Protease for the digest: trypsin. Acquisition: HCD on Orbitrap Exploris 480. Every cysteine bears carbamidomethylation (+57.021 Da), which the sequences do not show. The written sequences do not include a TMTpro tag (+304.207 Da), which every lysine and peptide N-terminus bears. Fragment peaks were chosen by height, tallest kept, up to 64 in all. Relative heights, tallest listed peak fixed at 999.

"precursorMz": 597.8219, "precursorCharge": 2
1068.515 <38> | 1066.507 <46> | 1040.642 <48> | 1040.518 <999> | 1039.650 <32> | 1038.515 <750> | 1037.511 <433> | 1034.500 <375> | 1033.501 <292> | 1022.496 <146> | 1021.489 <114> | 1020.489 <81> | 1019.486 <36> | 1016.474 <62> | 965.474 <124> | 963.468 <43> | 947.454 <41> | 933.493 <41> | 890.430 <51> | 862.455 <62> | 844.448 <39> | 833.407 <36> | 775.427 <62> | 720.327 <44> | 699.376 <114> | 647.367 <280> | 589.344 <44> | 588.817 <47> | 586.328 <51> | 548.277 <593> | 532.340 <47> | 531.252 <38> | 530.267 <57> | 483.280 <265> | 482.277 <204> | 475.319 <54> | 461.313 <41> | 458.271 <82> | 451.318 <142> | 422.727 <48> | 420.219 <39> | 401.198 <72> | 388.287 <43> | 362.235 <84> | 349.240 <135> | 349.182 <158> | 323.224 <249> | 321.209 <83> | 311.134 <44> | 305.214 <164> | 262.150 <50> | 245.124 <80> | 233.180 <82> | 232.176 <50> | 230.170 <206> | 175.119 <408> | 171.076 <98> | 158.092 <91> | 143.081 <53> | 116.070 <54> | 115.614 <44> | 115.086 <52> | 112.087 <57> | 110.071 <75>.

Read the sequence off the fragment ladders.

Precursor: m/z 597.8219; charge: 2+; neutral mass: 1193.629 Da.

We read the y series from the C-terminus, starting from water plus a proton (19.018):
y1 175.119: +156.101 = R
y2 262.150: +87.031 = S
y4 420.219: +158.069 = a mass that would fit A + S, or G + T
y5 548.277: +128.058 = Q
y7 720.327: +172.050 = a mass that would fit D + G
y8 833.407: +113.080 = L/I
Final y -> MH+: 361.23 = G with the terminal +304.21

From a start of one proton (1.007), the b ions read from the N-terminal end:
b1 362.235: +361.228 = G with the terminal +304.21
b2 475.319: +113.084 = L/I
b3 532.340: +57.021 = G
b4 647.367: +115.027 = D
b5 775.427: +128.060 = Q
b6 862.455: +87.028 = S
b7 933.493: +71.038 = A
The whole peptide (MH+ - H2O) lies 243.13 above the last b ion, matching a mass that would fit R + S

The matched peptide is GLGDQSASR, calculated mass 1193.633 Da. Telling L from I takes more than these masses.

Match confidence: 99%
Marked peaks:
y1: 175.119
y2: 262.150
y4: 420.219
y5: 548.277
y7: 720.327
y8: 833.407
b1: 362.235
b2: 475.319
b3: 532.340
b4: 647.367
b5: 775.427
b6: 862.455
b7: 933.493
y1-NH3: 158.092
y2-NH3: 245.124
y5-H2O: 530.267
y5-NH3: 531.252
b6-H2O: 844.448
prec-H2O++: 588.817
Imm-R-NH3: 112.087
intact tag: 305.214